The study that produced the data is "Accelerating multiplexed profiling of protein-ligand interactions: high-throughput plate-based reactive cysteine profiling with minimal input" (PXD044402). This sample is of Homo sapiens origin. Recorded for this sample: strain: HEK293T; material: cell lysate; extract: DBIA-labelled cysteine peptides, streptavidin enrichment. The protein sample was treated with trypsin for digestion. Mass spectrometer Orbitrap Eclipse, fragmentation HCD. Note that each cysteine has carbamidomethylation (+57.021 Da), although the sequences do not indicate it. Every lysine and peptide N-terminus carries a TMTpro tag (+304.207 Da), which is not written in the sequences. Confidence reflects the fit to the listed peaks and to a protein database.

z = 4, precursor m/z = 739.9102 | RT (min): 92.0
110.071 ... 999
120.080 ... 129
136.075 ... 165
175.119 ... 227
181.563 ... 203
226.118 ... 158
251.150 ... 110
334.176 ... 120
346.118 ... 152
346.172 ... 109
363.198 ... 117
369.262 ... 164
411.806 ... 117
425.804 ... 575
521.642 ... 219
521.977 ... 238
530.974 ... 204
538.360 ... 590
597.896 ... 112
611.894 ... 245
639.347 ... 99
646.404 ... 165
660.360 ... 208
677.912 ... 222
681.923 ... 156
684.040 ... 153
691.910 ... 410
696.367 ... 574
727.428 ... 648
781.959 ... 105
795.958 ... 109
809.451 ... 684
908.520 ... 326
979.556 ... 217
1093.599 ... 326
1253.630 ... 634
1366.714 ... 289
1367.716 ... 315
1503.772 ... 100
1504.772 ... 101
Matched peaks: 175.119 (y(1)) | 363.198 (y(3)) | 639.347 (y(5)) | 696.367 (y(6)) | 809.451 (y(7)) | 908.520 (y(8)) | 979.556 (y(9)) | 1093.599 (y(10)) | 1253.630 (y(11)) | 1366.714 (y(12)) | 1503.772 (y(13)) | 369.262 (b(1)++) | 425.804 (b(2)++) | 538.360 (b(4)++) | 611.894 (b(5)++) | 691.910 (b(6)++) | 727.428 (b(7)++) | 795.958 (b(8)++) | 530.974 (b(8)+++) | 346.172 (y(3)-NH3) | 226.118 (int PQ) | 251.150 (int HL) | 334.176 (int IGY) | 346.118 (int CNA) | 110.071 (immonium H) | 120.080 (immonium F) | 136.075 (immonium Y) | 1367.716 (y(12) 13C) | 1504.772 (y(13) 13C)
Proposed sequence: KLPQFCAHLCNAVIGYLSTR (confidence 99%)
Molecular formula: C120[13C]14H216N32[15N]4O34S2
Theoretical neutral mass: 2955.6072 Da
Mass error: +1.5 ppm
Matched intensity: 82%
Cleavages seen: 16 of 19
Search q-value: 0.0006
Protein's organism: Homo sapiens
Residues whose order the peaks leave open: P3-Q4, Y16-L17, S18-T19